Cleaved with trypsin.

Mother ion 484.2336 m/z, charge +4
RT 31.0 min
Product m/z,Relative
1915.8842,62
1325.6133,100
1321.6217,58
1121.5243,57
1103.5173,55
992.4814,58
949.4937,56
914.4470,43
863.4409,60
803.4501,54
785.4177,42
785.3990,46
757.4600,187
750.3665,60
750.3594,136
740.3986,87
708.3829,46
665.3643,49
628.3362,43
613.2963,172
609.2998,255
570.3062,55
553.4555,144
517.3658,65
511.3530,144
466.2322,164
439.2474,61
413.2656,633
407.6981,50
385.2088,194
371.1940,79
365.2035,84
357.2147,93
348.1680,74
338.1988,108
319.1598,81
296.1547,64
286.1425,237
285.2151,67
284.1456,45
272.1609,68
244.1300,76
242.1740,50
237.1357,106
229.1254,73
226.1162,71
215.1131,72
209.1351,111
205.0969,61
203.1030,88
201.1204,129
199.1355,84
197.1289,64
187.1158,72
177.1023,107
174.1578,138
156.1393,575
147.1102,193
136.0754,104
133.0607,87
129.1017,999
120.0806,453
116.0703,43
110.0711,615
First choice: HVEKDGFEEIHFFGDK [0.99]
Precursor mass error: +2.4 ppm
Share of listed intensity explained: 44%
Precursor neutral mass: 1932.905 Da
Explained peaks:
* 147.1102 = y1
* 319.1598 = y3
* 466.2322 = y4
* 613.2963 = y5
* 750.3594 = y6
* 863.4409 = y7
* 992.4814 = y8
* 1121.5243 = y9
* 1325.6133 = y11
* 237.1357 = b2
* 609.2998 = b5
* 1321.6217 = b11
* 129.1017 = y1-H2O
* 244.1300 = y2-H2O
* 1103.5173 = y9-H2O
* 348.1680 = b3-H2O
* 357.2147 = int(VEK)
* 110.0711 = immonium H
* 120.0806 = immonium F